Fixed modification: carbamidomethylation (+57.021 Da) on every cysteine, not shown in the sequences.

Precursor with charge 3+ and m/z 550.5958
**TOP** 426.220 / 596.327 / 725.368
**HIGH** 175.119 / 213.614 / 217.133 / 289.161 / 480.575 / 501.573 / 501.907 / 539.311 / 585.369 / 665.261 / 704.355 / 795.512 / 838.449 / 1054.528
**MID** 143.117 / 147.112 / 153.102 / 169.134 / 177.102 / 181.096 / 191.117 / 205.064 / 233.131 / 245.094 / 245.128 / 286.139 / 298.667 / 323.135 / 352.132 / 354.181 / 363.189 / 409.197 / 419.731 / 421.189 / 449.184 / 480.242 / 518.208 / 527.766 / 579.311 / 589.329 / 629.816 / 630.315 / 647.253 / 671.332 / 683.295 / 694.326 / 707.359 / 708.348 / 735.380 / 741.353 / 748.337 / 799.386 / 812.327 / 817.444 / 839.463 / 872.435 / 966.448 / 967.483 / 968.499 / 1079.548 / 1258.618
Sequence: FPM[Oxidation]GFSELEGIHNR - 0.98
Elemental formula: C73H108N20O22S | Theoretical neutral mass: 1648.7668 Da | Mass error: -0.7 ppm | Share of listed intensity explained: 69% | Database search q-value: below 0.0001 | Source protein: Glycine--tRNA ligase (glyQS, Q6MNT9) | Protein positions: 259-272 | Order not shown by the fragments: none
Explained peaks:
mz,ion
175.119,y1
205.064,internal M[Oxidation]G
213.614,y3++
217.133,a2
245.094,internal PM[Oxidation]
245.128,b2
289.161,y2
298.667,y5++
352.132,internal M[Oxidation]GF
354.181,y6-H2O++
363.189,y6++
409.197,y3-NH3
419.731,y7++
421.189,a4
426.220,y3
449.184,b4
501.573,y13+++
501.907,y13+++ M+1
527.766,y9++
539.311,y4
596.327,y5
629.816,y11++
630.315,y11++ M+1
665.261,internal PM[Oxidation]GFSE
694.326,y12-H2O++
707.359,y6-H2O
708.348,y6-NH3
725.368,y6
812.327,b7
838.449,y7
967.483,y8
1054.528,y9
1258.618,y11

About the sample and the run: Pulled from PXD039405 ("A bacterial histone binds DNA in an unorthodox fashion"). Sample conditions: organism: Bdellovibrio bacteriovorus; material: cells; extract: whole cell extract; method: Q Exactive, HCD, 120 min gradient. Proteins were digested with trypsin. Fragmented by HCD.